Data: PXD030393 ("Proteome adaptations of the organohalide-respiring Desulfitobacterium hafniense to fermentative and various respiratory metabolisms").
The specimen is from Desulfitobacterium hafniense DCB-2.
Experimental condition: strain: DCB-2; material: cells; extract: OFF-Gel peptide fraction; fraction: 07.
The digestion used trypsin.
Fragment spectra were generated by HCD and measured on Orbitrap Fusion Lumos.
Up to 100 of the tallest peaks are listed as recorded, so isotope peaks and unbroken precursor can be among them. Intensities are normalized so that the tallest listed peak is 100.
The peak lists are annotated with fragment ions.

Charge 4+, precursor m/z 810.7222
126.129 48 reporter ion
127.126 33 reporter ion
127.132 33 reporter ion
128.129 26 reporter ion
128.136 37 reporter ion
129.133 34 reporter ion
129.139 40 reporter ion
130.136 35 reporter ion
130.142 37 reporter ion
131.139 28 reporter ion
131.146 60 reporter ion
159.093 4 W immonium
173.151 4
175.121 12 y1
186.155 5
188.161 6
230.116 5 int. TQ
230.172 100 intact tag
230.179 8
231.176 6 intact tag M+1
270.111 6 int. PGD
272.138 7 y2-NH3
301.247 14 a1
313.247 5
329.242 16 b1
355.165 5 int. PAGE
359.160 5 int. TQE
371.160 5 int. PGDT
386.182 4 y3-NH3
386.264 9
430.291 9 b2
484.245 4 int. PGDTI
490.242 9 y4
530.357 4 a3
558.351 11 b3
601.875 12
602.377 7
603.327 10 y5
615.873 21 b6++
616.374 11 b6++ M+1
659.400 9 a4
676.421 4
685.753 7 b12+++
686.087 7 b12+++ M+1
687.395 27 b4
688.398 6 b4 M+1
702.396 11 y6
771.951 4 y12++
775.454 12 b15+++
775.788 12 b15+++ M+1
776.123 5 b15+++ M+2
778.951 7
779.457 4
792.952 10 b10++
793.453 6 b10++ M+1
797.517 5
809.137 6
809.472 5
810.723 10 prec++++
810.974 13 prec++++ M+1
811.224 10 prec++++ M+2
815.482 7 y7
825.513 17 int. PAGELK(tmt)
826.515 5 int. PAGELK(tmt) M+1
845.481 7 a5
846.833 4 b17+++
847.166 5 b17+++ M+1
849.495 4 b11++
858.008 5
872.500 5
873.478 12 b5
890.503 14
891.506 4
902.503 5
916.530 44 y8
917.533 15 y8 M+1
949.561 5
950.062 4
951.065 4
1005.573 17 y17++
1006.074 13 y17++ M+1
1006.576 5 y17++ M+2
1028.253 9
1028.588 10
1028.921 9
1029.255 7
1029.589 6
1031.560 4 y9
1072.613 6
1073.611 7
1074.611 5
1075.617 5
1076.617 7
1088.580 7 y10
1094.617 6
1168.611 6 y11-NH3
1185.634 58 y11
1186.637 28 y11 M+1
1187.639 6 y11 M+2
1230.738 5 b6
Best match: (tmt)-VTQEWK(tmt)PAGELK(tmt)PGDTIVLSNNR (confidence 99%)
Mods: a TMT 6/10/11-plex tag on the N-terminus, a TMT 6/10/11-plex tag on K6 and a TMT 6/10/11-plex tag on K12
Share of listed intensity explained: 84%
Bond coverage: 17 of 22
Protein match: Ribonucleoside-diphosphate reductase (Dhaf_0267, B8G0R6)
Residues: 362-384
Species: Desulfitobacterium hafniense